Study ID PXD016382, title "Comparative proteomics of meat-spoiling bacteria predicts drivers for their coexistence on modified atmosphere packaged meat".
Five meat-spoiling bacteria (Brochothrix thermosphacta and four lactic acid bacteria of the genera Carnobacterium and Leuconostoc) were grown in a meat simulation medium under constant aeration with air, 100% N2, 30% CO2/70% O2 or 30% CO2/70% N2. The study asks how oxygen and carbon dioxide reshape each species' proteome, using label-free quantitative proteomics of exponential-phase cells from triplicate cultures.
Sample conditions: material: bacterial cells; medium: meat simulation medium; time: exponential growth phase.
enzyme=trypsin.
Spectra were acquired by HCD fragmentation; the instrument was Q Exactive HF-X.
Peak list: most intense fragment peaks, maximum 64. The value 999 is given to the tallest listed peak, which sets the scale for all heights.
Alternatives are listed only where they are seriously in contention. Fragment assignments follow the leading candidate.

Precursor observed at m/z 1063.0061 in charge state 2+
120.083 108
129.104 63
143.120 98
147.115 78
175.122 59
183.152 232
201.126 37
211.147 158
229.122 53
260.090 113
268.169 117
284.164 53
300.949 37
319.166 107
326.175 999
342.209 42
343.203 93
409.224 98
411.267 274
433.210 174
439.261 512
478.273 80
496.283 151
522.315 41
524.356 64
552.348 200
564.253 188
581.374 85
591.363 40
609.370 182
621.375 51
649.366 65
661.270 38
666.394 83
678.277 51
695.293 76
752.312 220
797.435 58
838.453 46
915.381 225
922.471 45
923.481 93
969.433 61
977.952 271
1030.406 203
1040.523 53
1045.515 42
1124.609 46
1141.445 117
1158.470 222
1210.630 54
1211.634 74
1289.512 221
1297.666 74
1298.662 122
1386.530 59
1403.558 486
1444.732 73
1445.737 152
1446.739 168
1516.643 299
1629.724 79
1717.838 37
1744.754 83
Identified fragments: 129.104 [y1-H2O], 143.120 [a2], 147.115 [y1], 183.152 [internal-IP-CO], 201.126 [internal-LD-CO], 211.147 [internal-IP], 229.122 [internal-LD], 268.169 [b3], 319.166 [y3], 326.175 [internal-PLD], 342.209 [internal-LDI], 433.210 [y4], 439.261 [internal-IPLD], 478.273 [b5-H2O], 496.283 [b5], 552.348 [internal-PLDII], 564.253 [y5], 581.374 [a6], 591.363 [b6-H2O], 609.370 [b6], 666.394 [internal-PLDIIN], 695.293 [y6], 752.312 [y7], 915.381 [y8], 969.433 [y17-NH3++], 977.952 [y17++], 1030.406 [y9], 1141.445 [y10-NH3], 1158.470 [y10], 1210.630 [b11], 1211.634 [b11 iso1], 1289.512 [y11], 1386.530 [y12-NH3], 1403.558 [y12], 1516.643 [y13], 1629.724 [y14], 1744.754 [y15]
Best hit: GIPLDIINMQDYGMMNGDK, probability 99%
PTMs: none; Chemical formula: C90H145N23O30S3; Precursor error: +13.5 ppm; Bonds covered: 16 of 18; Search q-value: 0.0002; Taxon: Carnobacterium maltaromaticum; Order not fixed by the main ion series: G1-I2, G17-D18